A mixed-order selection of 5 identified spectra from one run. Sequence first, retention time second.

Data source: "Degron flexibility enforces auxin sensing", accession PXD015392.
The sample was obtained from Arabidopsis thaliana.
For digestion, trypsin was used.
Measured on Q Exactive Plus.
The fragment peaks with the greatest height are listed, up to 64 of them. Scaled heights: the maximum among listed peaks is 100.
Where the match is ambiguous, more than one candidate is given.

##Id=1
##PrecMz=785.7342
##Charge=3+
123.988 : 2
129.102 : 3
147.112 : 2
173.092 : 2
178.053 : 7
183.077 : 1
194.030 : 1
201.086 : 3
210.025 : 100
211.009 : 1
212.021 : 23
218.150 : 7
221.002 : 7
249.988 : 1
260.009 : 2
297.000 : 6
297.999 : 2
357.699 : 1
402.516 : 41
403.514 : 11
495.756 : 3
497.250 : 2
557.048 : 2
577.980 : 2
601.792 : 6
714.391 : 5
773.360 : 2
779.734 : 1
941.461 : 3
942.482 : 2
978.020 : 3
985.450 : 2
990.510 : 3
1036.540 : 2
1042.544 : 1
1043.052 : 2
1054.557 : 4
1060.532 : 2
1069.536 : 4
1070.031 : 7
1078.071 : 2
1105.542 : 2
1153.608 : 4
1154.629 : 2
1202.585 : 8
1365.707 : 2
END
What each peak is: 147.112 y1 +K | 218.150 y2 +A | 714.391 y6 | 357.699 y6^2 | 990.510 y8 +FE | 495.756 y8^2 | 1105.542 y9 +D | 1202.585 y10 +P | 601.792 y10^2 | 978.020 y17^2 | 1042.544 y18^2 +E | 1078.071 y19^2 +A | 201.086 b2 +EA | 941.461 b9 | 1054.557 b10 +I | 1153.608 b11 +V | 1365.707 b13 +PD | 1069.536 b19^2 | 129.102 y1-H2O | 183.077 b2-H2O | 1036.540 b10-H2O | 1060.532 b19-H2O^2 | 173.092 a2 | 779.734 parent-H2O^3 | 497.250 internal PRQD | 1043.052 y18^2 isotope | 1070.031 b19^2 isotope
Proposed sequence: EAAEAVDRVIVPDFEPRQDAK [99%]
tR = 57.0 min

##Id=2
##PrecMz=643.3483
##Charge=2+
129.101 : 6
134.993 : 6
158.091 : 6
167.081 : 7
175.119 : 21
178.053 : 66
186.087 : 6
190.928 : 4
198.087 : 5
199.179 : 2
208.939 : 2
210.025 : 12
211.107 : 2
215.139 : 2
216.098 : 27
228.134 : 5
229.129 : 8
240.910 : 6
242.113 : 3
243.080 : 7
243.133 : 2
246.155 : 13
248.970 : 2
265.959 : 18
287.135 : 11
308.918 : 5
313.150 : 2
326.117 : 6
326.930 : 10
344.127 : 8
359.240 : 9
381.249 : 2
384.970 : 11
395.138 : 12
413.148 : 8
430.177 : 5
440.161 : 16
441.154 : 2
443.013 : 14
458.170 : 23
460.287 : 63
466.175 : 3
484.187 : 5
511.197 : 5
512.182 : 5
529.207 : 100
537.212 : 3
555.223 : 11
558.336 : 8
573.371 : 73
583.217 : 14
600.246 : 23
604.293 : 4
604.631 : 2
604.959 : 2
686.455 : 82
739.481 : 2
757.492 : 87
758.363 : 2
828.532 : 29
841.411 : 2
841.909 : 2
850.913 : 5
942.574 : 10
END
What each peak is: 175.119 y1 +R | 246.155 y2 +A | 359.240 y3 +I | 460.287 y4 +T | 573.371 y5 +I | 686.455 y6 +L | 757.492 y7 +A | 828.532 y8 +A | 942.574 y9 +N | 243.080 b2 +[Gln->pyro-Glu]-QM | 344.127 b3 +T | 458.170 b4 +N | 529.207 b5 +A | 600.246 b6 +A | 158.091 y1-NH3 | 229.129 y2-NH3 | 739.481 y7-H2O | 326.117 b3-H2O | 440.161 b4-H2O | 511.197 b5-H2O | 512.182 b5-NH3 | 583.217 b6-NH3 | 430.177 a4 | 186.087 internal NA | 198.087 internal TN-H2O | 215.139 internal IT | 216.098 internal TN | 287.135 internal TNA
Proposed sequence: [Gln->pyro-Glu]-QMTNAALITIAR [99%]
tR = 78.9 min

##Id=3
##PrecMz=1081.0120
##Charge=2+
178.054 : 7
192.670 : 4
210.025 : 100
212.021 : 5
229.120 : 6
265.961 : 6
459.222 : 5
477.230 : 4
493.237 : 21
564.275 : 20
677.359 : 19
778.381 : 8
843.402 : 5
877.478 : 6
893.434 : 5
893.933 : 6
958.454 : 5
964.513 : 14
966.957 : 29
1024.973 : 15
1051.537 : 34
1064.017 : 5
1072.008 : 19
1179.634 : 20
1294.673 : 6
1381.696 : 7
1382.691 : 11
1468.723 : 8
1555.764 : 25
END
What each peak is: 493.237 y5 | 564.275 y6 +A | 677.359 y7 +L | 877.478 y9 +SI | 964.513 y10 +S | 1051.537 y11 +S | 1179.634 y12 +K | 1294.673 y13 +D | 1381.696 y14 +S | 1468.723 y15 +S | 1555.764 y16 +S | 778.381 y16^2 | 893.434 y18^2 +TE | 966.957 y19^2 +F | 229.120 b2 +ID | 477.230 b4 +FT | 958.454 y19-NH3^2 | 459.222 b4-H2O | 1072.008 parent-H2O^2 | 893.933 y18^2 isotope | 1382.691 y14 isotope
Proposed sequence: IDFTESSSDKSSSILASGSSR [99%]
tR = 51.2 min

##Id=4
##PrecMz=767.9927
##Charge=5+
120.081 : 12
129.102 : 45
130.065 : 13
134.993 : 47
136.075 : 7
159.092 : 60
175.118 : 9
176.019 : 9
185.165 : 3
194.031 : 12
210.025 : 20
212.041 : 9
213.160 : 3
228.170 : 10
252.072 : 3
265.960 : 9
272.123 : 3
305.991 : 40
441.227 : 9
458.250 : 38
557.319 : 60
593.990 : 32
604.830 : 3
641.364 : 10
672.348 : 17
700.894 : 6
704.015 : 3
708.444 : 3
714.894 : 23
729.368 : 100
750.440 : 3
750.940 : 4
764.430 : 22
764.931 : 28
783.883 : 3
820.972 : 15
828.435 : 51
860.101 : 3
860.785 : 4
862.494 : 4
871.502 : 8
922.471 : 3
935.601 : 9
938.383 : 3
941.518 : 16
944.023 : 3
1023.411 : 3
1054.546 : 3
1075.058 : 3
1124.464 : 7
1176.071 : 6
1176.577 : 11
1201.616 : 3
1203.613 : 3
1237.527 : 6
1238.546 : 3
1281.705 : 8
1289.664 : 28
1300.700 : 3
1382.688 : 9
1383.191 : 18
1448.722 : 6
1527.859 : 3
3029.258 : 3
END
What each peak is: 175.118 y1 +R | 458.250 y3 +PW | 557.319 y4 +V | 672.348 y5 +D | 729.368 y6 +G | 828.435 y7 +V | 941.518 y8 +L | 228.170 b2 +VK | 935.601 b8 | 1281.705 b12 | 641.364 b12^2 | 714.894 b13^2 +F | 1527.859 b14 +V | 764.430 b14^2 | 820.972 b15^2 +L | 871.502 b16^2 +T | 1075.058 b19^2 +YED | 1289.664 b23^2 | 860.101 b23^3 | 1382.688 b24^2 +W | 441.227 y3-NH3 | 1054.546 y9-H2O | 862.494 b16-H2O^2 | 944.023 b17-H2O^2 | 185.165 internal VL-CO | 213.160 internal VL | 272.123 internal VGD | 708.444 internal PLRLLD | 120.081 F immonium | 136.075 Y immonium | 159.092 W immonium | 764.931 b14^2 isotope | 1383.191 b24^2 isotope
Proposed sequence: VKPLRLLDGSSDFVLTYEDKEGDWMLVGDVPWR [99%]
tR = 89.3 min

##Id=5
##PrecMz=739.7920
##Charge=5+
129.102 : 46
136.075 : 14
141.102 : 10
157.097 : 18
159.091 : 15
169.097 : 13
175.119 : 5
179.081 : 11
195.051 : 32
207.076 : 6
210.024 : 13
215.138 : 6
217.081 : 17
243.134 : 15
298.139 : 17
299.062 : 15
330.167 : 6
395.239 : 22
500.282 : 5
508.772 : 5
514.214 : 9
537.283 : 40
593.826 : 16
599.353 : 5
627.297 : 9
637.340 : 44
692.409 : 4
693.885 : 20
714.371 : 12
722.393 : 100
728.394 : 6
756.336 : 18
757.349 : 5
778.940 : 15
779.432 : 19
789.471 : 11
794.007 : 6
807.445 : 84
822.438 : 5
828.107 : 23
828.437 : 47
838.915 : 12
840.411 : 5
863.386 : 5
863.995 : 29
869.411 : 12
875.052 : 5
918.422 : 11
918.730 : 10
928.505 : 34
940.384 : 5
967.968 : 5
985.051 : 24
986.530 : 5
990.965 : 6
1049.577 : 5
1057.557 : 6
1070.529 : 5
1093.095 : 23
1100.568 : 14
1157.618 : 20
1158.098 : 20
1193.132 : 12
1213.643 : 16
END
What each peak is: 175.119 y1 +R | 508.772 y9^2 | 537.283 y10^2 +G | 593.826 y11^2 +L | 637.340 y12^2 +S | 693.885 y13^2 +L | 722.393 y14^2 +G | 778.940 y15^2 +L | 807.445 y16^2 +G | 863.995 y17^2 +L | 928.505 y18^2 +E | 985.051 y19^2 +L | 1049.577 y20^2 +E | 1093.095 y21^2 +S | 1157.618 y22^2 +E | 1193.132 y23^2 +A | 828.107 y24^3 +P | 728.394 y35^5 | 157.097 b2 +GV | 714.371 b7 | 986.530 b10 +GKS | 1100.568 b11 +N | 1213.643 b12 +L | 129.102 a2 | 141.102 internal PA-CO | 169.097 internal PA | 215.138 internal EL-CO | 217.081 internal SE | 243.134 internal EL | 298.139 internal PAE | 330.167 internal SEL | 514.214 internal PAESE | 627.297 internal PAESEL | 159.091 W immonium | 828.437 y24^3 isotope
Proposed sequence: GVSELEVGKSNLPAESELELGLGLSLGGGAWKERGR [99%]
tR = 77.2 min